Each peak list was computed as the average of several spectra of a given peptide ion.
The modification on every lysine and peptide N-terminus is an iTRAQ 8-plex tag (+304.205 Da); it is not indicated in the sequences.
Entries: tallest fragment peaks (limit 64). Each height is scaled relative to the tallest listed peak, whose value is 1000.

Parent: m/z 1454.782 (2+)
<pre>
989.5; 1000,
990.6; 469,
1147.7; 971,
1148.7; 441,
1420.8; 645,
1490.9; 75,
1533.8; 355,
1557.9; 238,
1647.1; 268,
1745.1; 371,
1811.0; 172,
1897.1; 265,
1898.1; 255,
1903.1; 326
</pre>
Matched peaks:
989.5	y9
1147.7	y11 +GT
1420.8	y14 +SSV
1533.8	y15 +L
1647.1	y16 +L
1897.1	y18 +SY
1557.9	b11-18
990.6	y9 M+1
1148.7	y11 M+1
1898.1	y18 M+1
Putative peptide: TQHLDLSYLLSSVGTPSLSSTEIR, strong
Chemical formula: C120[13C]7H210N33[15N]O43
Explained intensity: 84%
Species: Arabidopsis thaliana

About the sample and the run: organism=Arabidopsis thaliana. Tandem mass spectra were obtained by CID. MS2 resolution: low (0.5 m/z tolerance).